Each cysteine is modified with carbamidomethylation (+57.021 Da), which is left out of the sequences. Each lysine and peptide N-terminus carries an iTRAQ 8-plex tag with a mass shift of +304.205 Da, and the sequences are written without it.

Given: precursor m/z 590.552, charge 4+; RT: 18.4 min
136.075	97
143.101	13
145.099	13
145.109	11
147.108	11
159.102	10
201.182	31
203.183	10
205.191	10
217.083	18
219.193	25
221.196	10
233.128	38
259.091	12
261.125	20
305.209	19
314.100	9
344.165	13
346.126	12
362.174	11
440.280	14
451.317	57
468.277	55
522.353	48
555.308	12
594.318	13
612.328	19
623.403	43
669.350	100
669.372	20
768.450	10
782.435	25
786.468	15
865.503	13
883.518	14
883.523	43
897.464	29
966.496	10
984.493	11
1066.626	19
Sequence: YSGGLDSEEAYPYTAK (secure)
PTMs: only the fixed ones
Formula: C92[13C]14H159N23[15N]2O35
Backbone bonds with an ion: 12 of 15
Order not fixed by the main ion series: E8-Y11
Peak annotations:
  451.317 y1
  522.353 y2
  623.403 y3
  786.468 y4
  883.518 y5
  468.277 b1
  555.308 b2
  612.328 b3
  669.350 b4
  782.435 b5
  897.464 b6
  984.493 b7
  768.450 y4-H2O
  865.503 y5-H2O
  594.318 b3-H2O
  440.280 a1
  217.083 int. SE
  233.128 int. YP-CO
  259.091 int. EE
  261.125 int. YP
  346.126 int. SEE
  362.174 int. PYT
  136.075 imm. Y

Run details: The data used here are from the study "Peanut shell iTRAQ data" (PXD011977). This sample is of Arachis hypogaea origin. Digest: trypsin. Recorded on TripleTOF 5600.